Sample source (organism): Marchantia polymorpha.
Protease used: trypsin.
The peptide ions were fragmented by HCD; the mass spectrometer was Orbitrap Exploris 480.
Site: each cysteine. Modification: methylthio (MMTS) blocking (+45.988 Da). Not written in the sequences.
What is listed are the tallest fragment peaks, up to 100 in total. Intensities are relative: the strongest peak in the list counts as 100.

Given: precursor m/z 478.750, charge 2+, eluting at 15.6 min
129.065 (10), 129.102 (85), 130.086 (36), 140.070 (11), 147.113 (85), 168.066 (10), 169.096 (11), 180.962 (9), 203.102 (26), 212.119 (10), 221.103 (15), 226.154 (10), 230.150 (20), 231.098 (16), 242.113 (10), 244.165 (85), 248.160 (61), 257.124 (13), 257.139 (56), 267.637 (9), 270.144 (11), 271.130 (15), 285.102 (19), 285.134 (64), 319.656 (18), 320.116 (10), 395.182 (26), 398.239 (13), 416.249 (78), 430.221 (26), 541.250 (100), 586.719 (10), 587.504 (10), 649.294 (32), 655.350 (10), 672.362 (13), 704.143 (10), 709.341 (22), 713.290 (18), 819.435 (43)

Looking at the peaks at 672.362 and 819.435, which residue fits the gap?
Taking the difference yields 147.073, in agreement with phenylalanine (F), residue mass 147.068.

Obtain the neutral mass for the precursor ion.
955.485 Da, found by subtracting 1.00728 from the m/z and multiplying the difference by 2.

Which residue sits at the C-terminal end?
Lysine [K].

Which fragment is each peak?
129.102 → y1-H2O
130.086 → y1-NH3
147.113 → y1
169.096 → internal PA
230.150 → y2-H2O
248.160 → y2
257.124 → internal QQ
257.139 → a2
270.144 → internal PAT
271.130 → b4++
285.134 → b2
319.656 → b5++
395.182 → b3-H2O
398.239 → y4-H2O
416.249 → y4
541.250 → b4
672.362 → y6
709.341 → b6
819.435 → y7

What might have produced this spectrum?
{"HFQQPATK": 0.99}

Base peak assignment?
Ion b4 is the peak at m/z 541.250: the first 4 residues (HFQQ), charge 1+.

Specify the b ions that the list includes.
b2, b4, b5 and b6.

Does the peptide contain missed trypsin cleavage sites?
It has none.

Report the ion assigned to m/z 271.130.
Ion: b4++. m/z: 271.130. Corresponds to the first 4 residues (HFQQ), charge 2+.